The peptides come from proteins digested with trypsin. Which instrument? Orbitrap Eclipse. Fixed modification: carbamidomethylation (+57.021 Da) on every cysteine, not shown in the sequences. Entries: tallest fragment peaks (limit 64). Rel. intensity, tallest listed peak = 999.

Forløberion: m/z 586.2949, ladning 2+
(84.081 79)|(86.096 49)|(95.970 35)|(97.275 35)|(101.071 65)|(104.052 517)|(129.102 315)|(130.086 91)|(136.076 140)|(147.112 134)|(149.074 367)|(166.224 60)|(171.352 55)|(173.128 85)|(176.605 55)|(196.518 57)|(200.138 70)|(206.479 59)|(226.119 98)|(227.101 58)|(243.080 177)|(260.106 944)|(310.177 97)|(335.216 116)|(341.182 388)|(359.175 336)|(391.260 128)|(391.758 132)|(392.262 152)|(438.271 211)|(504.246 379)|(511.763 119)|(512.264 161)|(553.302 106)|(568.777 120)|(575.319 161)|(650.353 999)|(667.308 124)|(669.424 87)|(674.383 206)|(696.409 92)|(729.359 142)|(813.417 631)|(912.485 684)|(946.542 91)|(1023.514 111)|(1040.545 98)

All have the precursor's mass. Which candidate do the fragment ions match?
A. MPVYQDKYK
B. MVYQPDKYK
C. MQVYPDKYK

(C)

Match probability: 99%
Annotation: 147.112 = y1; 310.177 = y2; 438.271 = y3; 553.302 = y4; 650.353 = y5; 813.417 = y6; 912.485 = y7; 1040.545 = y8; 260.106 = b2; 359.175 = b3; 129.102 = y1-18; 130.086 = y1-17; 1023.514 = y8-17; 512.264 = y8-17^2+; 243.080 = b2-17; 341.182 = PDK internal; 504.246 = YPDK internal; 84.081 = immonium K-17; 101.071 = immonium Q; 104.052 = immonium M; 136.076 = immonium Y